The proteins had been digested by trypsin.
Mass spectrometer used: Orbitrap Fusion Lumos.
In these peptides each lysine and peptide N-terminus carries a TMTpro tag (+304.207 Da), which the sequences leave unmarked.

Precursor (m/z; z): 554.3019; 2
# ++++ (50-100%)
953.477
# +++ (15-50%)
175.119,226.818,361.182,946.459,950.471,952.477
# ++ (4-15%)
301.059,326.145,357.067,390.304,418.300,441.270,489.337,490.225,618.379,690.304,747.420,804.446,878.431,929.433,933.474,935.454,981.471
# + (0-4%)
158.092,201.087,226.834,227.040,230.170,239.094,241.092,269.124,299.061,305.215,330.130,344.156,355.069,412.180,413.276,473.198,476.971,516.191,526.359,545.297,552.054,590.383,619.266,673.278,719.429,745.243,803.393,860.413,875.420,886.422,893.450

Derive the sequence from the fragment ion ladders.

The uncharged mass of the precursor at m/z 554.3019 (2+) is 1106.589 Da.

The y series goes from the C-terminus, and its starting value is water plus a proton (19.018):
y1 175.119: +156.101 = R
y? 361.182: +186.063 = perhaps W, or A + D, or E + G (order unknown)
y? 490.225: +129.043 = E
y? 619.266: +129.041 = E
y? 690.304: +71.038 = A
From the last y ion up to MH+: 417.29 = L/I with the terminal +304.21

The b series goes from the N-terminus, and its starting value is a proton (1.007):
b1 418.300: +417.293 = L/I with the terminal +304.21
b2 489.337: +71.037 = A
b3 618.379: +129.042 = E
b4 747.420: +129.041 = E
b5 804.446: +57.026 = G
b6 933.474: +129.028 = tentatively E
Delta mass, final b ion to full peptide (MH+ minus water): 156.11 = R

So far the sequence reads LAEEG[129.028]R, with masses in place of the unread parts. Each L may be isoleucine.

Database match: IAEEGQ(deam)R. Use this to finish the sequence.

129.028: Q(deam), 129.043 by calculation
Whole peptide: calculated 1106.589 Da, measured 1106.589.

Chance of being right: 95%
Interpreted peaks:
158.092 → y1-NH3
175.119 → y1
305.215 → whole tag
330.130 → internal AEE
344.156 → y3-NH3
361.182 → y3
390.304 → a1
418.300 → b1
473.198 → y4-NH3
489.337 → b2
490.225 → y4
545.297 → parent-H2O++
590.383 → a3
618.379 → b3
619.266 → y5
673.278 → y6-NH3
690.304 → y6
719.429 → a4
747.420 → b4
804.446 → b5
933.474 → b6